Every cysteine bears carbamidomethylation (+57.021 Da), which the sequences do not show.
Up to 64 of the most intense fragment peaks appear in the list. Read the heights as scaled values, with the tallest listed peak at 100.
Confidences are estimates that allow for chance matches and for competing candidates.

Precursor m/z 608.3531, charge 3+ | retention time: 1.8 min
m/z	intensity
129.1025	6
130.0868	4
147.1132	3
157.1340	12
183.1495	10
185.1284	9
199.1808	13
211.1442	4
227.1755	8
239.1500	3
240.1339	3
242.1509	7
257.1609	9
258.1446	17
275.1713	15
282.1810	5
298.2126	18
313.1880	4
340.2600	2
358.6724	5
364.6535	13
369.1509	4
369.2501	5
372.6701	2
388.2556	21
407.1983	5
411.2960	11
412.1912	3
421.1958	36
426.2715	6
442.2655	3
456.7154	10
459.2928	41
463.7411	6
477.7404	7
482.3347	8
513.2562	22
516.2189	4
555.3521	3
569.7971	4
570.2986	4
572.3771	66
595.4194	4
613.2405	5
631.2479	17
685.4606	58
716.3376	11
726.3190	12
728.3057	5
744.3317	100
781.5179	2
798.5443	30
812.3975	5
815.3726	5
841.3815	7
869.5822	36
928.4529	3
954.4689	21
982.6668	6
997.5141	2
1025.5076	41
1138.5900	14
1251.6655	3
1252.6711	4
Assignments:
147.1132: y1
275.1713: y2
388.2556: y3
459.2928: y4
572.3771: y5
685.4606: y6
798.5443: y7
869.5822: y8
982.6668: y9
369.1509: b4
516.2189: b5
631.2479: b6
744.3317: b7
372.6701: b7++
841.3815: b8
421.1958: b8++
954.4689: b9
477.7404: b9++
1025.5076: b10
513.2562: b10++
1138.5900: b11
569.7971: b11++
1251.6655: b12
129.1025: y1-H2O
130.0868: y1-NH3
257.1609: y2-H2O
258.1446: y2-NH3
442.2655: y4-NH3
555.3521: y5-NH3
781.5179: y7-NH3
613.2405: b6-H2O
726.3190: b7-H2O
412.1912: b8-H2O++
716.3376: a7
997.5141: a10
157.1340: IA-CO internal
183.1495: LP-CO internal
185.1284: IA internal
199.1808: LL-CO internal
211.1442: LP internal
227.1755: LL internal
242.1509: LQ internal
282.1810: PIA internal
298.2126: IAL internal
313.1880: ALQ internal
340.2600: LLI internal
411.2960: IALL internal
426.2715: IALQ internal
570.2986: b11++ 13C
1252.6711: b12 13C
ID: SGSHFDLPIALLIALQK
Match confidence: confident
PTMs: none | Error: +1.2 ppm | Bond coverage: 13 of 16 | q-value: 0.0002 | Order taken from the database: S1-H4

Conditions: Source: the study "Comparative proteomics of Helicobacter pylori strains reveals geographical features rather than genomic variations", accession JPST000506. Sample conditions: organism: Helicobacter pylori. Protease for the digest: trypsin.